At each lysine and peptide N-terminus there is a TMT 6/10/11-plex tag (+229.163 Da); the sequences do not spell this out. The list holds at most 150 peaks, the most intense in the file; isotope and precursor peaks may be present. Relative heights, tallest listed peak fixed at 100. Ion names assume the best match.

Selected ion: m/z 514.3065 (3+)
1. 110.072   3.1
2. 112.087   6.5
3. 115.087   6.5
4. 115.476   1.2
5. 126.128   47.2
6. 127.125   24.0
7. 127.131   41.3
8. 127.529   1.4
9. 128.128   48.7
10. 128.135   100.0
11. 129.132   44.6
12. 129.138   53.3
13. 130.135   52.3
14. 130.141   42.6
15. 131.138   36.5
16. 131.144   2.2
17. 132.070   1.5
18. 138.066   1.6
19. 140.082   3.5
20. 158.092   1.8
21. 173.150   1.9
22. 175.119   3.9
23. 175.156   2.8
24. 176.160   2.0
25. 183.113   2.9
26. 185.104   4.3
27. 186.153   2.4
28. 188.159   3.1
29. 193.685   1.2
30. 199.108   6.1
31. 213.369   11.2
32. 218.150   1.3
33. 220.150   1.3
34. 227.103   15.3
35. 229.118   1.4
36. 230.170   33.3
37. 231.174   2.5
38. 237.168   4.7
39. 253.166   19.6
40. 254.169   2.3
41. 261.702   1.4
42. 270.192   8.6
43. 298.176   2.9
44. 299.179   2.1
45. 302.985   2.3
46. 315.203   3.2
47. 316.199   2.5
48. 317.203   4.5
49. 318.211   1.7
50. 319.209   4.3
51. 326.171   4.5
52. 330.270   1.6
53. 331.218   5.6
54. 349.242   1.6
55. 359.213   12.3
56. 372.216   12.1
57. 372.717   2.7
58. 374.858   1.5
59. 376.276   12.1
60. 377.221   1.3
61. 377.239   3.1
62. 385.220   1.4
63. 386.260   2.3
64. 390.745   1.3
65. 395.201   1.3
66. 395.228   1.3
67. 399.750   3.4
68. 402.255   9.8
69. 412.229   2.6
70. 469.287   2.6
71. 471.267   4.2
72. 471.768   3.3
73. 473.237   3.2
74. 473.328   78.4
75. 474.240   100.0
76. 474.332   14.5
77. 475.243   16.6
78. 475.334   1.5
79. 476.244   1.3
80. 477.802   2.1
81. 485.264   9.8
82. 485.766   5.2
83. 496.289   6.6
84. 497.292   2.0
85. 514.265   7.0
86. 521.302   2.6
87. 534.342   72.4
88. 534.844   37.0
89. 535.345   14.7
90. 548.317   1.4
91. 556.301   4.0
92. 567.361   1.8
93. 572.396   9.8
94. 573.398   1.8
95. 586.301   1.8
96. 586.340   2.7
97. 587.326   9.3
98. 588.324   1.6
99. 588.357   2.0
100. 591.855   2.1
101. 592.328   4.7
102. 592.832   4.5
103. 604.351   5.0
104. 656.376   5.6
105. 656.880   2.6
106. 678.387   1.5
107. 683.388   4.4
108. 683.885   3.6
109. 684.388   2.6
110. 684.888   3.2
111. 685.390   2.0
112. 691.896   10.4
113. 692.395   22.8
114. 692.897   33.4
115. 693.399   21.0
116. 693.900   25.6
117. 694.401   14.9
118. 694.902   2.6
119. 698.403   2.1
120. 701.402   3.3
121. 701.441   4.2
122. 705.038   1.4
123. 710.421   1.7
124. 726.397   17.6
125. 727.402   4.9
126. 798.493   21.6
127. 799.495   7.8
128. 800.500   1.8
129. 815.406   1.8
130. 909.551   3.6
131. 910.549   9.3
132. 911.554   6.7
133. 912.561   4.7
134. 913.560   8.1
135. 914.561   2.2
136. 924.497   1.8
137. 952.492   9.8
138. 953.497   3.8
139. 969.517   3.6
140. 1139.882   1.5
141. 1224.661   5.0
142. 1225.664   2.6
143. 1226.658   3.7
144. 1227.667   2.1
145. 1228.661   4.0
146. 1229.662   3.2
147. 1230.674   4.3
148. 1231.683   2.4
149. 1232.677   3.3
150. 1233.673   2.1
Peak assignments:
| m/z | ion |
|---|---|
| 376.28 | y1 |
| 473.33 | y2 |
| 237.17 | y2^2 |
| 572.40 | y3 |
| 701.44 | y4 |
| 798.49 | y5 |
| 399.75 | y5^2 |
| 477.80 | y6^2 |
| 534.34 | y7^2 |
| 591.86 | y8^2 |
| 359.21 | b1 |
| 474.24 | b2 |
| 587.33 | b3 |
| 372.22 | b4^2 |
| 969.52 | b6 |
| 485.26 | b6^2 |
| 390.75 | y5-H2O^2 |
| 469.29 | y6-NH3^2 |
| 726.40 | b4-NH3 |
| 412.23 | b5-NH3^2 |
| 952.49 | b6-NH3 |
| 331.22 | a1 |
| 199.11 | int(PE-CO) |
| 227.10 | int(PE) |
| 229.12 | int(DI) |
| 270.19 | int(IR) |
| 326.17 | int(PEV) |
| 385.22 | int(DIR) |
| 496.29 | int(IRPE) |
| 112.09 | immonium R-NH3 |
| 230.17 | intact tag |
| 126.13 | reporter ion |
| 127.13 | reporter ion |
| 127.13 | reporter ion |
| 128.13 | reporter ion |
| 128.14 | reporter ion |
| 129.13 | reporter ion |
| 129.14 | reporter ion |
| 130.14 | reporter ion |
| 130.14 | reporter ion |
| 131.14 | reporter ion |
| 131.14 | reporter ion |
| 231.17 | intact tag isotope |
| 372.72 | b4^2 isotope |
| 474.33 | y2 isotope |
| 475.24 | b2 isotope |
| 475.33 | y2 2nd isotope |
| 476.24 | b2 2nd isotope |
| 485.77 | b6^2 isotope |
| 497.29 | int(IRPE) isotope |
| 534.84 | y7^2 isotope |
| 535.35 | y7^2 2nd isotope |
| 573.40 | y3 isotope |
| 588.32 | b3 isotope |
| 727.40 | b4-NH3 isotope |
| 799.50 | y5 isotope |
| 800.50 | y5 2nd isotope |
| 953.50 | b6-NH3 isotope |
Best candidate: EDIRPEVPK (confident)
Elemental formula: C63[13C]8H119N15[15N]2O20
Matched intensity: 72%
Bond coverage: 8 of 8
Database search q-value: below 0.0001
Neutral mass: 1539.898 Da

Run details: The sample comes from Equus caballus. The protease here was trypsin. Source instrument: Q Exactive HF.